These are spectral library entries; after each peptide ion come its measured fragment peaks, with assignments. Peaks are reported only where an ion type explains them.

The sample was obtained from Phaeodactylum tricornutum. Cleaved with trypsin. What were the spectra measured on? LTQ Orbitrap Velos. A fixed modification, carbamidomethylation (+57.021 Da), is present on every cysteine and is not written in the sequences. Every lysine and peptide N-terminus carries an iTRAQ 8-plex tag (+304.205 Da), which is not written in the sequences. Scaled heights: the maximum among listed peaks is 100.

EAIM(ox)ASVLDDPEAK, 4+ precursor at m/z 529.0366
(451.31 100) y1
(522.35 80) y2
(618.37 53) b3
(505.29 48) b2
(374.73 41) y4++
(748.45 29) y4
(227.10 22) int. PE
(905.47 19) b6-H2O
(434.25 19) b1
(1022.54 18) b7
(651.40 15) y3
(765.41 15) b4
(344.14 14) int. LDD
(923.48 14) b6
(102.06 13) imm. E
(261.68 11) y2++
(219.08 8) int. M(ox)A
(836.45 8) b5
(863.47 8) y5
(633.38 8) y3-H2O
(229.12 7) int. LD
(365.72 7) y4-H2O++
(443.21 6) int. VLDD
Probability: 99%

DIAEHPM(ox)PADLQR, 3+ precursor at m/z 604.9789
(699.38 100) y6
(733.40 92) b4
(110.07 73) imm. H
(879.47 61) y8-CH4SO
(583.65 46) precursor-CH4SO+++
(420.24 44) b1
(245.10 37) int. PM(ox)
(435.73 35) b5++
(870.46 34) b5
(472.24 29) y8++
(416.26 27) y3
(175.12 24) y1
(842.47 22) a5
(943.46 21) y8
(440.24 18) y8-CH4SO++
(533.32 17) b2
(350.19 14) y6++
(782.42 14) y7-CH4SO
(705.41 14) a4
(557.78 12) b7++
(484.26 8) b6++
(305.21 8) intact tag
(602.33 7) y5
(102.06 7) imm. E
(697.35 7) y12++
(846.41 6) y7
Probability: 99%